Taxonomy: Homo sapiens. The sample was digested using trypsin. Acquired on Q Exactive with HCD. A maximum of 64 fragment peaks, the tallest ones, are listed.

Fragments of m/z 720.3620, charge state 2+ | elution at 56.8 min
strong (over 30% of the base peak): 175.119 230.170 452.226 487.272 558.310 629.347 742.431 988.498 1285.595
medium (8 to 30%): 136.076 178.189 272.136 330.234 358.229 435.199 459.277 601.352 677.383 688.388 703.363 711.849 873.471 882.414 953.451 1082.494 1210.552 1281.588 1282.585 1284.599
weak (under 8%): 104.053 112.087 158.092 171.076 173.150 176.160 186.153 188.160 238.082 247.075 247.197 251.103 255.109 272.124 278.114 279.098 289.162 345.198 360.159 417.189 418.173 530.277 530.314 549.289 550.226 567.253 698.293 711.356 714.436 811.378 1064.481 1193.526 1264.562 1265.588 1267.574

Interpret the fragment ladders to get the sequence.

The precursor ion at m/z 720.3620 carries charge 2+, so its neutral mass is 1438.709 Da.

From the C-terminus, the y series, with water plus one proton (19.018) as its origin:
y1 175.119: +156.101 = R
y2 289.162: +114.043 = N
y3 452.226: +163.064 = Y
y4 567.253: +115.027 = D
y5 698.293: +131.040 = M
y6 811.378: +113.085 = L/I
y7 882.414: +71.036 = A
y8 953.451: +71.037 = A
y9 1082.494: +129.043 = E
Taking the last y ion from MH+ leaves 357.22 = Q with the terminal +229.16

The b-ion series, read from the N-terminus, with a start of 1.007 (one proton):
b1 358.229: +357.222 = Q with the terminal +229.16
b2 487.272: +129.043 = E
b3 558.310: +71.038 = A
b4 629.347: +71.037 = A
b5 742.431: +113.084 = L/I
b6 873.471: +131.040 = M
b7 988.498: +115.027 = D
Step from the final b ion to the whole peptide (MH+ - H2O): 433.21 = an unassigned stretch

The sequence assigned to this spectrum is [TMT6plex]-QEAAIMDYNR, and its computed mass is 1438.708 Da. The masses do not tell L from I, so that choice is not read from the ladders.

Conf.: near certain
Peak identities:
mz,ion
452.226,y3
629.347,b4
988.498,b7
230.170,tag ion
175.119,y1
742.431,b5
487.272,b2
558.310,b3
136.076,Imm-Y
358.229,b1
953.451,y8
330.234,a1
272.136,y2-NH3
1082.494,y9
435.199,y3-NH3
711.849,parent-NH3++
459.277,a2
882.414,y7
873.471,b6
601.352,a4
158.092,y1-NH3
567.253,y4
698.293,y5
251.103,int. DY-CO
289.162,y2
714.436,a5
112.087,Imm-R-NH3
811.378,y6
247.075,int. MD
530.314,a3
360.159,int. IMD
278.114,int. YN
550.226,y4-NH3
711.356,parent-H2O++
279.098,int. DY
104.053,Imm-M
272.124,int. EAA
1064.481,y9-H2O